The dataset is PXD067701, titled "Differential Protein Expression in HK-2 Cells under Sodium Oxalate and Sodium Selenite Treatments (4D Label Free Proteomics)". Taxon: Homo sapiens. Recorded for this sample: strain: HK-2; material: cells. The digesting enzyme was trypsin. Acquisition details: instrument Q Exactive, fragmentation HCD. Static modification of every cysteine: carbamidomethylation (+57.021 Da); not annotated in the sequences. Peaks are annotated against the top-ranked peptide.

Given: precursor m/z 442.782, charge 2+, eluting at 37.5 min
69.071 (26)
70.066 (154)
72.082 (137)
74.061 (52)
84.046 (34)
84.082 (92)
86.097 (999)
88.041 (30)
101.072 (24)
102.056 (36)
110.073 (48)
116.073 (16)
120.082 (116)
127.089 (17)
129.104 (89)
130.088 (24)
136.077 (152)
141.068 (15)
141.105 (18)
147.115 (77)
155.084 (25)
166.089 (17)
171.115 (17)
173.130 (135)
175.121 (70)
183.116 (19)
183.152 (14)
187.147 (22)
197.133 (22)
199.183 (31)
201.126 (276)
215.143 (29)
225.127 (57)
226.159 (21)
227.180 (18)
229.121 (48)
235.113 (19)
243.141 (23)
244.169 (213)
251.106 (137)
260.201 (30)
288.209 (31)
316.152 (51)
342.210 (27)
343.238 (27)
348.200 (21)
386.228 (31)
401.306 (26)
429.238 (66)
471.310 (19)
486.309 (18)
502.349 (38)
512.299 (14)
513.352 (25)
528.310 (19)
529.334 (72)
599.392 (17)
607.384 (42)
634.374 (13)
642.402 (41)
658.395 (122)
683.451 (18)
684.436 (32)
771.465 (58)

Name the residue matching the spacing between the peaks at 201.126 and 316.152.
The spacing of 115.026 matches aspartate (D), whose residue mass is 115.027.

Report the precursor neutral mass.
With 1.00728 as the proton mass, (m/z − 1.00728) × 2 = 883.549 Da.

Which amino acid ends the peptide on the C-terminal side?
K = lysine.

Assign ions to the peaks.
147.115 y1 +K, 244.169 y2 +P, 343.238 y3 +V, 684.436 y6 +DLL, 771.465 y7 +S, 386.228 y7++, 201.126 b2 +IS, 316.152 b3 +D, 429.238 b4 +L, 129.104 y1-H2O, 130.088 y1-NH3, 226.159 y2-H2O, 183.116 b2-H2O, 173.130 a2, 197.133 int. VP, 199.183 int. LL-CO, 227.180 int. LL, 229.121 int. DL, 70.066 Imm-P, 72.082 Imm-V, 84.082 Imm-K-NH3, 86.097 Imm-L/I, 88.041 Imm-D

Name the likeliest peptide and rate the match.
ISDLLVPK
Match confidence: 99%
Alternatives: -

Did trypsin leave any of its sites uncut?
No site was missed.

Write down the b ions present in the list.
b2, b3 and b4.

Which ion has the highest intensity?
m/z 86.097 is identified as Imm-L/I, representing the immonium ion of leucine or isoleucine.

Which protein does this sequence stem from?
Rab GDP dissociation inhibitor beta (GDI2, P50395), residues 383 to 390.